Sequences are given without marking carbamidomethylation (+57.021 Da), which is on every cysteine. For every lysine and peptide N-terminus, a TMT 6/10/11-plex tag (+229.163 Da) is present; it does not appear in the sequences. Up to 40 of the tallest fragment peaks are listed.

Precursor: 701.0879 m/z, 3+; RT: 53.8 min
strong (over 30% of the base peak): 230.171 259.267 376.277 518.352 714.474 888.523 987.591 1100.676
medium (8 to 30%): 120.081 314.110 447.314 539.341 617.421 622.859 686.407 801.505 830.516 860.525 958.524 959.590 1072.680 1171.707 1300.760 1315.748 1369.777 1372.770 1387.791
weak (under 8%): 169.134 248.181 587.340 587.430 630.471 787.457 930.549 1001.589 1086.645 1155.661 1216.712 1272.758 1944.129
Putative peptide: KDGEVLAESPVAAK (prob. 0.99)
Formula: C85[13C]12H164N19[15N]3O28; Theoretical neutral mass: 2100.2399 Da; Precursor mass error: +0.9 ppm; Bond coverage: 11 of 13; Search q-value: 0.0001; Measured neutral mass: 2100.242 Da; Residues whose order the peaks leave open: D2-E4
Peak identities: 376.277 [y1]; 447.314 [y2]; 518.352 [y3]; 617.421 [y4]; 714.474 [y5]; 801.505 [y6]; 930.549 [y7]; 1001.589 [y8]; 587.430 [b1]; 888.523 [b4]; 987.591 [b5]; 1100.676 [b6]; 1171.707 [b7]; 1300.760 [b8]; 1387.791 [b9]; 1369.777 [b9-H2O]; 860.525 [a4]; 959.590 [a5]; 1072.680 [a6]; 1272.758 [a8]; 230.171 [intact tag]

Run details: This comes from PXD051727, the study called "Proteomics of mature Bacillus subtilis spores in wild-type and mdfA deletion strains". The sample material stems from Bacillus subtilis PY79. Experimental condition: strain: PY79; material: mature spores; extract: high pH reversed-phase peptide fraction; fraction: 3. Digested with trypsin. Mass spectrometer used: Orbitrap Fusion.